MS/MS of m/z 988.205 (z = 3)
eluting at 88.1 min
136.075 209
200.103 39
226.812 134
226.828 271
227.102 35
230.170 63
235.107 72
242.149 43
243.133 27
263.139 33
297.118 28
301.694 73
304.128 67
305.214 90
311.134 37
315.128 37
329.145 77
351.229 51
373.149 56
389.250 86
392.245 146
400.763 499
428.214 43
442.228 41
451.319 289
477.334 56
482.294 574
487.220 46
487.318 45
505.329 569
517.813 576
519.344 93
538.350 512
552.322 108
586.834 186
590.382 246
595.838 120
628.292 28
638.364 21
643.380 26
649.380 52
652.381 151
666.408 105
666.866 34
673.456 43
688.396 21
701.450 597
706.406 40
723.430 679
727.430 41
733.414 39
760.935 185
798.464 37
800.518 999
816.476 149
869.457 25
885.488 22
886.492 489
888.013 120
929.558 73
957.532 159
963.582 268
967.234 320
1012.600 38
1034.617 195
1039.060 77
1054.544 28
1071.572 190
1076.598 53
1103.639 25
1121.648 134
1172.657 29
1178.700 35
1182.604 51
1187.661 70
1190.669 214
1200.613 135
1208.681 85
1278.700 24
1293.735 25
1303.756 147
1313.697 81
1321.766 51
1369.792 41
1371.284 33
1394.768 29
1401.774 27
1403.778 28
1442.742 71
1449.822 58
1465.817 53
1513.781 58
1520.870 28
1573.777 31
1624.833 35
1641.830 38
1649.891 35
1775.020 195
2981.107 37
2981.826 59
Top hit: (+304.21)-SIPVVYASSIQAELENAYGQSK(+304.21), probability 0.99
Calculated mass: 2961.5944 Da; Share of listed intensity explained: 58%; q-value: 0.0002; Source protein: Capsular polysaccharide synthesis enzyme Cap5F (capF, Q6MME1); Species: Bdellovibrio bacteriovorus; Order not fixed by the main ion series: P3-V4
Assignments: y1 451.319 | y2 538.350 | y3 666.408 | y4 723.430 | y5 886.492 | y6 957.532 | y7 1071.572 | y8 1200.613 | y9 1313.697 | y10 1442.742 | y11 1513.781 | y12 1641.830 | b1 392.245 | b2 505.329 | b4 701.450 | b5 800.518 | b6 963.582 | b7 1034.617 | b8 1121.648 | b9 1208.681 | b10 1321.766 | b11 1449.822 | b12 1520.870 | b13 1649.891 | y3-NH3 649.380 | y4-NH3 706.406 | y7-NH3 1054.544 | y8-H2O 1182.604 | b2-H2O 487.318 | b8-H2O 1103.639 | b9-H2O 1190.669 | b10-H2O 1303.756 | a2 477.334 | a4 673.456 | internal QA 200.103 | internal YA 235.107 | internal IQ 242.149 | internal EL 243.133 | internal VY 263.139 | internal ENA-H2O 297.118 | internal QAE-H2O 311.134 | internal ENA 315.128 | internal QAE 329.145 | internal LENA 428.214 | internal IQAE 442.228 | immonium Y 136.075 | tag ion 305.214
Likely co-fragmented peptide: (+304.21)-TLAPEIM(+15.99)IPLVATDK(+304.21)ELDTLR (3+, m/z 988.57): y3 389.250 | b2 519.344 | b3 590.382 | b5 816.476 | b6 929.558 | b7 1076.598 | y7 1178.700 | y8 1293.735 | y9 1394.768 | y10 1465.817 | y13 1775.020

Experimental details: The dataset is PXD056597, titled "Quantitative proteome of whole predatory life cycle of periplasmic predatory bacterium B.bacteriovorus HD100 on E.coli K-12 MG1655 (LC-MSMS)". Sample organism: Bdellovibrio bacteriovorus HD100. Experimental condition: strain: HD100 and K-12 MG1655; material: cell pellet; genotype: wild type; medium: Ca/HEPES buffer. Protease: trypsin. The spectra were recorded on Orbitrap Fusion Lumos.